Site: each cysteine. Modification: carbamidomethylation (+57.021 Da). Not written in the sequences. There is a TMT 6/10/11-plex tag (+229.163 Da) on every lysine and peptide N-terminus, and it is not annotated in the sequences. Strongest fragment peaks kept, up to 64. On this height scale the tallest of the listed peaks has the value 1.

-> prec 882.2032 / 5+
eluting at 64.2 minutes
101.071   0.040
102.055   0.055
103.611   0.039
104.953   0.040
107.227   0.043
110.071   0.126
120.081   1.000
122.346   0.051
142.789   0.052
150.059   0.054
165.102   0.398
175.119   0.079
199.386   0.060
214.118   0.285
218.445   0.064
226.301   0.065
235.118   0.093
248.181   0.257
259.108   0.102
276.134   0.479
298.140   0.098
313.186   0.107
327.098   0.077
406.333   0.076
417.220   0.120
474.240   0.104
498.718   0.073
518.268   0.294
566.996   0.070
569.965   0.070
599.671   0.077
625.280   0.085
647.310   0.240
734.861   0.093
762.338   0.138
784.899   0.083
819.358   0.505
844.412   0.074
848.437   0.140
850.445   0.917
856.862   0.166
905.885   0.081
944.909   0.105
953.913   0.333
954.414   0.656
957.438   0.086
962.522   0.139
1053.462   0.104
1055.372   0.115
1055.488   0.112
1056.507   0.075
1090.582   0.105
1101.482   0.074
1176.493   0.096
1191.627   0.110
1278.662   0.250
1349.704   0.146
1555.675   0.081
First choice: FQVNVINESHESSAAVDNNTDPPHYEETSFGDETQNR, 90%
Modified residues: only the fixed ones | Intensity explained: 42% | Cleavages seen: 9 of 36 | Protein: Solute carrier family 12 member 1 (SLC12A1, A0ABI7XXG8) | Location: 21-57 | Neutral mass: 4405.980 Da | Residues whose order the peaks leave open: F1-D21, H24-T28, S29-F30, Q35-N36
Peak annotations:
imm. Q 101.071
imm. E 102.055
imm. H 110.071
imm. F 120.081
y1 175.119
internal VNV 313.186
y3 417.220
y4 518.268
y5 647.310
y6 762.338
y7 819.358
y14^2 856.862
y16-H2O^2 944.909
y16^2 953.913
y16^2 13C 954.414
y9 1053.462

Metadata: Sample origin: Felis catus. Experimental condition: material: kidney medulla. Digest: trypsin. Acquired on Orbitrap Fusion Lumos.